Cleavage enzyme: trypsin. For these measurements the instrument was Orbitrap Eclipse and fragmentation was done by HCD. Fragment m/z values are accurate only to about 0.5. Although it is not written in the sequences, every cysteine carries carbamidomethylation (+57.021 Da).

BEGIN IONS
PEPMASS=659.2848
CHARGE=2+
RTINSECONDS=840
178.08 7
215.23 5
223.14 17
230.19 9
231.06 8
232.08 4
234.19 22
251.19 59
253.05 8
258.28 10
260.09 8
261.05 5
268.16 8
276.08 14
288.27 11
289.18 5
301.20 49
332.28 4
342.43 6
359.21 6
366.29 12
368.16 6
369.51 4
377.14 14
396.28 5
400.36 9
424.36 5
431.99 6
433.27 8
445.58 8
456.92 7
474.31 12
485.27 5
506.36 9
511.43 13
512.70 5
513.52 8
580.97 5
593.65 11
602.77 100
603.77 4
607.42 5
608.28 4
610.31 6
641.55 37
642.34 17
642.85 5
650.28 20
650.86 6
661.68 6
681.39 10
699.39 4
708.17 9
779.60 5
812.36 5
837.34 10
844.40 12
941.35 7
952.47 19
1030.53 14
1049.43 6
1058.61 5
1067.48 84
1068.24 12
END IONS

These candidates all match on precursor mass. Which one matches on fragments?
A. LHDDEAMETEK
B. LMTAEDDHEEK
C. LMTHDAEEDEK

Option A.

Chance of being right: 0.99
Explained peaks: 223.14 is a2; 251.19 is b2; 258.28 is y2-H2O; 276.08 is y2; 359.21 is y3-H2O; 366.29 is b3; 377.14 is y3; 506.36 is y4; 602.77 is y10^2+; 610.31 is b5; 650.28 is p-H2O^2+; 681.39 is b6; 708.17 is y6; 812.36 is b7; 837.34 is y7; 941.35 is b8; 952.47 is y8; 1049.43 is y9-H2O; 1067.48 is y9